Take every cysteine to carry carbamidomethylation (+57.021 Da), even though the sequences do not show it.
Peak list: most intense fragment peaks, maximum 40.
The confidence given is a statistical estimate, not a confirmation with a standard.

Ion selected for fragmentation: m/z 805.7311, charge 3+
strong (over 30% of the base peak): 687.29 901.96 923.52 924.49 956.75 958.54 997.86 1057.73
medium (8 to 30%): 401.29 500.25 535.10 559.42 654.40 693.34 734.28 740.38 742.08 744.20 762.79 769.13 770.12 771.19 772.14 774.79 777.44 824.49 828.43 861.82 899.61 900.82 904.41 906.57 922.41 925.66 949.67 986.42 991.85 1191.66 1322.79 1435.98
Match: [Formyl]-SGVEVLFNELEIPVEEHSFGR
How sure: less likely
Competing matches: S[Formyl]GVEVLFNELEIPVEEHSFGR, less likely
Positional isomers that this scan does not fully resolve.
Assigned peaks, taking the likeliest candidate:
  401.29 b4+
  500.25 b5+
  762.79 y13-H2O++
  769.13 b14-H2O++
  828.43 y14++
  901.96 y15++
  949.67 y16-H2O++
  958.54 y16++
  1057.73 y9+

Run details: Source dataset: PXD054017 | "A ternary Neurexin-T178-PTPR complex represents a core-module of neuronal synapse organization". Organisms in this study: Mus musculus and Rattus norvegicus. Experimental condition: material: brain membrane fraction; treatment: affinity purification with anti-RTN4R; method: Orbitrap Elite, CID top10. Digestion: trypsin. Fragment m/z values are accurate only to about 0.5.